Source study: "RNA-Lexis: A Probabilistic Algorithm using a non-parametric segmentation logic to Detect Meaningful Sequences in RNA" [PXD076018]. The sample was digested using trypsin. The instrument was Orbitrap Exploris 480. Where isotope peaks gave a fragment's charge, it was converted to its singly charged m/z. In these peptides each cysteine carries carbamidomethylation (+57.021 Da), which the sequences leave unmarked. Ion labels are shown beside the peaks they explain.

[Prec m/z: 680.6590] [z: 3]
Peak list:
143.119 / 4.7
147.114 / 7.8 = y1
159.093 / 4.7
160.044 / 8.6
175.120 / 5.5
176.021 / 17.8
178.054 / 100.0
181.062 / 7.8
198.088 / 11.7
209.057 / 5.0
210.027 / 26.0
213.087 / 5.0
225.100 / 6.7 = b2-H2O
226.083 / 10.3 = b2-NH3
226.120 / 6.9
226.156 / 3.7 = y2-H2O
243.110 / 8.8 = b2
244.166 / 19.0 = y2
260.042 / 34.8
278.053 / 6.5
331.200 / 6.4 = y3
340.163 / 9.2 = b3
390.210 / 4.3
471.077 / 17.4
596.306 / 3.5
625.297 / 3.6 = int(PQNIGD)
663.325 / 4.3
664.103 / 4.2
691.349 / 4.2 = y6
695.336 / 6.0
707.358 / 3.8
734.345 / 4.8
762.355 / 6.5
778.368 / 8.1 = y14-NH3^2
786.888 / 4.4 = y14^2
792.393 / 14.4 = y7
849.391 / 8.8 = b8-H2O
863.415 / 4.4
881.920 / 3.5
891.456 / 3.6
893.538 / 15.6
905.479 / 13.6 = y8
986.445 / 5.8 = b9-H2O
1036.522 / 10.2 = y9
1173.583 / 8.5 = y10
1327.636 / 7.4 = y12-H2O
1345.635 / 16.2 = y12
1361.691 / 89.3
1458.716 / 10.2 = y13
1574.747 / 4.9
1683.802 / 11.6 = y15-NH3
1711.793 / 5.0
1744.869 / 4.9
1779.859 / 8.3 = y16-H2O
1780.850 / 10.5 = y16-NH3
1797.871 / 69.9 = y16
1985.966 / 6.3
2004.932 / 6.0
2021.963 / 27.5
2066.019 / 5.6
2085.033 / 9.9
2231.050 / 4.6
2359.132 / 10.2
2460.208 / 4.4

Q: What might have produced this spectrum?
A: QNPQNIGDHMLTCSLSPK [very high]

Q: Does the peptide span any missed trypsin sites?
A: Zero.

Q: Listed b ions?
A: b2 and b3.